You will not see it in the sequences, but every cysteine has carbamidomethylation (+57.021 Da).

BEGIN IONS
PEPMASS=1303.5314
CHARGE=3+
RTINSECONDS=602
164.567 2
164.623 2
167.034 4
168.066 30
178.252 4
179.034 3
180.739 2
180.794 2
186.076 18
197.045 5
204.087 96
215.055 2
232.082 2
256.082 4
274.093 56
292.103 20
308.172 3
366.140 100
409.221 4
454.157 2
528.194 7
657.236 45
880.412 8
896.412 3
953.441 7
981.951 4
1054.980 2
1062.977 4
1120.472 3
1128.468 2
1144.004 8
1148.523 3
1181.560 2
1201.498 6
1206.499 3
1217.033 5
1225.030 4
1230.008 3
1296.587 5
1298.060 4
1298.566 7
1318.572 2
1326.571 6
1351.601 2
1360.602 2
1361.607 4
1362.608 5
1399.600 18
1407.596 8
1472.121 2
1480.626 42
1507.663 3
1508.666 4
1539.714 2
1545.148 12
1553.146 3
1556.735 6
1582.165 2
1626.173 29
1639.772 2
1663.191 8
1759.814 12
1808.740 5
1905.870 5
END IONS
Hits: {"VAHTPSSTDWVDN(HexNAc4Hex5Fuc1NeuAc2)K isolated at M+1": 0.90}
Monoisotopic mass: 3906.5570 Da; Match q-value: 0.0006; Protein: Immunoglobulin heavy constant epsilon (IGHE, P01854); Species: Homo sapiens; Residues the ladder does not order: V1-H3, P5-D9, W10-V11, N13-K14
Ion assignments: 1148.523 y10 | 308.172 b3 +VAH | 409.221 b4 +T | 896.412 b9 | 1181.560 b11 +WV | 1296.587 b12 +D | 168.066 ox HexNAc-2H2O | 186.076 ox HexNAc-H2O | 204.087 ox HexNAc | 274.093 ox NeuAc-H2O | 292.103 ox NeuAc | 366.140 ox HexHexNAc | 528.194 ox Hex2HexNAc | 657.236 ox HexHexNAcNeuAc | 880.412 Y1^2+ | 953.441 Y1+Fuc^2+ | 981.951 Y2^2+ | 1054.980 Y2+Fuc^2+ | 1062.977 Y3^2+ | 1144.004 Y4^2+ | 1225.030 Y5^2+ | 1556.735 Y0 | 1759.814 Y1 | 1905.870 Y1+Fuc

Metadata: The sample is from Homo sapiens. Proteolysis was carried out with trypsin. MS instrument: Orbitrap Fusion Lumos | fragmentation: HCD.